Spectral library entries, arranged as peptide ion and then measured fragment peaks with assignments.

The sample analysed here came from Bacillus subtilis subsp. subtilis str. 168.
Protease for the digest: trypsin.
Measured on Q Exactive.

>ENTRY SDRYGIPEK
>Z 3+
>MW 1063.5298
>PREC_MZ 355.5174
ProductMz  height  Ion
107.301  1
120.081  11
129.102  11  y1-H2O+
130.086  6  y1-NH3+
136.075  12  Imm-Y
143.119  3
147.113  12  y1+
151.880  2
187.107  4  y3++
187.929  2
191.117  3
199.107  9
202.859  1
204.134  2
207.113  2
227.103  7
235.105  2
258.145  8  y2-H2O+
268.978  8
276.155  8  y2+
285.009  100
303.019  6
312.853  3
359.165  5  b3+
373.079  5
373.208  16  y3+
428.755  2
454.898  2
460.203  2
551.257  4  a5+
579.251  19  b5+
Match probability: 0.99